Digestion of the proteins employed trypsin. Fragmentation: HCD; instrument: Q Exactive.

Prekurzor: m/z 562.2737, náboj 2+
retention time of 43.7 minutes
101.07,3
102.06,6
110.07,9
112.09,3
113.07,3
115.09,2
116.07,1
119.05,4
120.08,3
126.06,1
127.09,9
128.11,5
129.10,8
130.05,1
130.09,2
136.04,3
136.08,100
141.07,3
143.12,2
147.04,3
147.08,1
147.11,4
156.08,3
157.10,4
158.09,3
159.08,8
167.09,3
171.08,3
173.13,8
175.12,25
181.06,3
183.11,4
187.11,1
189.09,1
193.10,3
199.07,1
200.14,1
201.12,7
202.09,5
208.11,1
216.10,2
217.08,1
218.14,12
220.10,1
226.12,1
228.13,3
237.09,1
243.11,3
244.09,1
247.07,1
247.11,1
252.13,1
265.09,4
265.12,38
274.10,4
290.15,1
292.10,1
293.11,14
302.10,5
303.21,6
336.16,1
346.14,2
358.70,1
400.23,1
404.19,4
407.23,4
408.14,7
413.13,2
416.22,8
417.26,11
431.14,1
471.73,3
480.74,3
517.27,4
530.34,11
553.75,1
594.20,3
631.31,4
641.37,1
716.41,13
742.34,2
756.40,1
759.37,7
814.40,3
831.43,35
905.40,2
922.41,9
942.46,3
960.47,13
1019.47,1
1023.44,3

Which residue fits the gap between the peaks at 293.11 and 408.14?
The gap amounts to 115.03; the matching residue is aspartate (D) at residue mass 115.03.

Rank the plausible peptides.
#1 YEDE(+57.02)INKR (0.90)

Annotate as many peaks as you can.
imm. E at 102.06; imm. R-NH3 at 112.09; imm. Y at 136.08; y1-NH3 at 158.09; y1 at 175.12; internal-IN-CO at 200.14; internal-IN at 228.13; a2 at 265.12; internal-DE(+57.02)-CO at 274.10; b2 at 293.11; internal-DE(+57.02) at 302.10; y2 at 303.21; y5 2+ at 358.70; y3-NH3 at 400.23; b3 at 408.14; internal-EDE(+57.02)-H2O at 413.13; y6 2+ at 416.22; y3 at 417.26; internal-EDE(+57.02) at 431.14; y7-H2O 2+ at 471.73; y7 2+ at 480.74; y4 at 530.34; p-NH3 2+ at 553.75; b4 at 594.20; y5 at 716.41; y6-NH3 at 814.40; y6 at 831.43; y7-H2O at 942.46; y7 at 960.47

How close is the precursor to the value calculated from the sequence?
The calculated value is m/z 562.2726, and the resulting error is +2.0 ppm.

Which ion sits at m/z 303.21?
The ion y2 gives the peak at m/z 303.21; it corresponds to the last 2 residues (KR), charge 1+.

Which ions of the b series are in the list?
b2, b3 and b4.

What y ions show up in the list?
y1, y2, y3, y4, y5, y6 and y7.